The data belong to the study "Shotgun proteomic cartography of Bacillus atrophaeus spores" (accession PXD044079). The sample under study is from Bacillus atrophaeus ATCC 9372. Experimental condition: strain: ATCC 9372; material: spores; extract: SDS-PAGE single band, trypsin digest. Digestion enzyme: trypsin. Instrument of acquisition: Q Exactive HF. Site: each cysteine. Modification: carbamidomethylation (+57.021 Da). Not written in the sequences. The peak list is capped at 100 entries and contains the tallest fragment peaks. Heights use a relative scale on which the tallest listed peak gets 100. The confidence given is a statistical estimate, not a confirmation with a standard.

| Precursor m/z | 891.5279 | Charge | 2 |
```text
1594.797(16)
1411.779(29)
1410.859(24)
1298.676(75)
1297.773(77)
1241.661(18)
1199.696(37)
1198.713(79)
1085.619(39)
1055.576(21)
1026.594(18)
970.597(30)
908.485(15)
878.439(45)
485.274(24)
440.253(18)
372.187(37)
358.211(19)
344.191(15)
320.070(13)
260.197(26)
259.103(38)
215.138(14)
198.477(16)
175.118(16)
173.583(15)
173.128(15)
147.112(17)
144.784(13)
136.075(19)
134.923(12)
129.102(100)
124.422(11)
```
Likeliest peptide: GSNLLVLDEGIRGVVIK
Reliability: secure, 99%
Also possible: nothing close
Modified residues: none
Precursor error: +0.1 ppm
Matched intensity: 53%
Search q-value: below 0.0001
Organism: Bacillus atrophaeus
Observed mass: 1781.041 Da
Residues the ladder does not order: G1-N3, E9-V15
Interpreted peaks:
147.112 y1+
260.197 y2+
970.597 y9+
1085.619 y10+
1198.713 y11+
1297.773 y12+
1410.859 y13+
259.103 b3+
372.187 b4+
485.274 b5+
129.102 y1-H2O+
344.191 a4+